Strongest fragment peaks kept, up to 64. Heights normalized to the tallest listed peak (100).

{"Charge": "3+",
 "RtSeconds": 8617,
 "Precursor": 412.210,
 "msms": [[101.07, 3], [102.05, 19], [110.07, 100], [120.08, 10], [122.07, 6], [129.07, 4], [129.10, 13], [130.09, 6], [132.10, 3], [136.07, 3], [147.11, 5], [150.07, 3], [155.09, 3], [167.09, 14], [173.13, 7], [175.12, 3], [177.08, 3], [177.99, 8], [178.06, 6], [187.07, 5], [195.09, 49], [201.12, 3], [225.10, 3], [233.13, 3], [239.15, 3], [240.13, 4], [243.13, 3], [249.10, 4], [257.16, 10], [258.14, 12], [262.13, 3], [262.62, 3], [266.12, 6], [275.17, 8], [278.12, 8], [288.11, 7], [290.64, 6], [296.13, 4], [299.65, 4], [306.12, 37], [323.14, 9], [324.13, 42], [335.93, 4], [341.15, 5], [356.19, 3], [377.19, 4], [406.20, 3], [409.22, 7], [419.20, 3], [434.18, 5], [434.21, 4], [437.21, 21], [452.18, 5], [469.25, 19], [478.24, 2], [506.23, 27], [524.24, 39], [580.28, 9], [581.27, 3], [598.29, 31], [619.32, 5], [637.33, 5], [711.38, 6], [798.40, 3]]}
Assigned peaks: 147.11 (y1) | 275.17 (y2) | 469.25 (y4) | 598.29 (y5) | 299.65 (y5(2+)) | 711.38 (y6) | 356.19 (y6(2+)) | 798.40 (y7) | 195.09 (b2) | 324.13 (b3) | 437.21 (b4) | 524.24 (b5) | 262.62 (b5(2+)) | 637.33 (b6) | 129.10 (y1-H2O) | 130.09 (y1-NH3) | 257.16 (y2-H2O) | 258.14 (y2-NH3) | 580.28 (y5-H2O) | 581.27 (y5-NH3) | 290.64 (y5-H2O(2+)) | 177.08 (b2-H2O) | 306.12 (b3-H2O) | 419.20 (b4-H2O) | 506.23 (b5-H2O) | 619.32 (b6-H2O) | 167.09 (a2) | 296.13 (a3) | 409.22 (a4) | 406.20 (precursor-H2O(3+)) | 173.13 (int LS-CO) | 187.07 (int GE) | 201.12 (int LS) | 243.13 (int EL) | 266.12 (int HQ) | 323.14 (int GHQ) | 452.18 (int EGHQ) | 101.07 (imm(Q)) | 102.05 (imm(E)) | 110.07 (imm(H))
Possible peptides: {"HGELSIEGHQK": "almost certain"}
Calculated monoisotopic mass: 1233.6102 Da
Bond coverage: 8 of 10
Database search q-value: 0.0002
Order taken from the database: H1-G2, G8-H9

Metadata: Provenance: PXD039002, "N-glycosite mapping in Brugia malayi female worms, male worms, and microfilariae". Species sampled: Brugia malayi. Sample conditions: material: whole worms; time: adult male; treatment: PNGase F deglycosylation in 18O water; extract: total tryptic peptides (no enrichment). Proteins were proteolysed with trypsin. MS instrument: Q Exactive.